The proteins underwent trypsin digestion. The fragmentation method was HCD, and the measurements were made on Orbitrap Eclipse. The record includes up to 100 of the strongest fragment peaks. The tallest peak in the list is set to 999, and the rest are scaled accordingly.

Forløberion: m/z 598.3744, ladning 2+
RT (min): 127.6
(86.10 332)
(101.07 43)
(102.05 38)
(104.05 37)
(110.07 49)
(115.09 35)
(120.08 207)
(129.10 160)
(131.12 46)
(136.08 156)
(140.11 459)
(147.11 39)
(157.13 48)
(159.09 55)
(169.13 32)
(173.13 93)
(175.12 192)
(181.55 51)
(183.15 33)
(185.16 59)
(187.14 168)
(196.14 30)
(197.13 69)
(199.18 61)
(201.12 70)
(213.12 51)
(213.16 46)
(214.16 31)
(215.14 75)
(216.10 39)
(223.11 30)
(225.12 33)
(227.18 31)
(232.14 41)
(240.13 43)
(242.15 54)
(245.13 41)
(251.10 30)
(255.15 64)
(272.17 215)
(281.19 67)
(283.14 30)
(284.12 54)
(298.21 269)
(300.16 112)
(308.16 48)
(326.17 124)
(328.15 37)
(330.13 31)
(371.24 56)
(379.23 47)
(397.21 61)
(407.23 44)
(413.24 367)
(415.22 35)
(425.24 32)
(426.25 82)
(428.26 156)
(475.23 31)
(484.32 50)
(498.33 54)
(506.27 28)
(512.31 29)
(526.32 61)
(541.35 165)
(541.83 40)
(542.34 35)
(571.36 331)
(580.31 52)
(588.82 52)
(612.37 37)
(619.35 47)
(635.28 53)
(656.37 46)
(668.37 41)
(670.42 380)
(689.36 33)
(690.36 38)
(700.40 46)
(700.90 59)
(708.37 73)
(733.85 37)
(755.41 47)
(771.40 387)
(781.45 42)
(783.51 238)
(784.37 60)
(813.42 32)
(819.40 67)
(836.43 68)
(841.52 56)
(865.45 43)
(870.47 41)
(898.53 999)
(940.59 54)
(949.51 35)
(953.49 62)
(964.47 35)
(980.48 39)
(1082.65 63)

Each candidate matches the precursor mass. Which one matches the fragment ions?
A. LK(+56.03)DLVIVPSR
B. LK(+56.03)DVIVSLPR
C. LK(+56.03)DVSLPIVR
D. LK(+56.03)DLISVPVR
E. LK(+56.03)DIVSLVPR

E fits best. Per candidate, the matched b and y ions number 10 for A, 10 for B, 9 for C, 10 for D and 13 for E.

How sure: 90%
Peak labels:
mz,ion
175.12,y1
272.17,y2
371.24,y3
484.32,y4
571.36,y5
670.42,y6
783.51,y7
898.53,y8
1082.65,y9
541.83,y9²⁺
298.21,b2
413.24,b3
526.32,b4
255.15,y2-NH3
281.19,b2-NH3
498.33,a4
169.13,int VP-CO
173.13,int SL-CO
185.16,int IV-CO
197.13,int VP
201.12,int SL
213.16,int IV
300.16,int K(+56.03)D
415.22,int DIVS
512.31,int K(+56.03)DIV
86.10,immonium L/I